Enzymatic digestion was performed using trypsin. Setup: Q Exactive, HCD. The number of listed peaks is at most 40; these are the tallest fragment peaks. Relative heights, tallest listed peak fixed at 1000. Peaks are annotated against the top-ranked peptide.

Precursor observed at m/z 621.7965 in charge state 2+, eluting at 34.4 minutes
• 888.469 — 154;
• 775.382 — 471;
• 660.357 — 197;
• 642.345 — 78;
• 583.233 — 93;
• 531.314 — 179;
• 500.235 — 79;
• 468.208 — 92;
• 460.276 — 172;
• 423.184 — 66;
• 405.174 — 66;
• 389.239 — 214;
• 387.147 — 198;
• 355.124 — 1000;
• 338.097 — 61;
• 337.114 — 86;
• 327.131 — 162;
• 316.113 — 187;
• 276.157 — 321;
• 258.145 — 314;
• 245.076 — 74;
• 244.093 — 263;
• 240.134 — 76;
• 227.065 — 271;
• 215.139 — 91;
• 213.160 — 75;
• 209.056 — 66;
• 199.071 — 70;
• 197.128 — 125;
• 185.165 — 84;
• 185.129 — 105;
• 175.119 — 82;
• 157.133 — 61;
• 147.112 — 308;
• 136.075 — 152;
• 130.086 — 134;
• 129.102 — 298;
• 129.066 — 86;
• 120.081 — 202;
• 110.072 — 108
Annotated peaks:
y1-H2O+	129.102
y1-NH3+	130.086
y1+	147.112
AI-CO internal	157.133
AI internal	185.129
a2+	199.071
b2-H2O+	209.056
b2+	227.065
DQ internal	244.093
DE internal	245.076
y2-H2O+	258.145
y2+	276.157
DEA internal	316.113
a3+	327.131
b3-H2O+	337.114
b3-NH3+	338.097
b3+	355.124
DEAA internal	387.147
y3+	389.239
y4+	460.276
b4+	468.208
y5+	531.314
b5+	583.233
y6-H2O+	642.345
y6+	660.357
y7+	775.382
y8+	888.469
Best match: [-17.0265]-QDQLDEAAIEK
Conf.: secure, 99%
Could also be: nothing close
Modifications: cyclisation to pyroglutamate on the N-terminus | Formula: C52H83N13O22 | Calculated monoisotopic mass: 1241.5776 Da | Error: +0.7 ppm | Matched intensity: 81% | Bonds covered: 9 of 10 | Stretches of unproven order: Q1-D2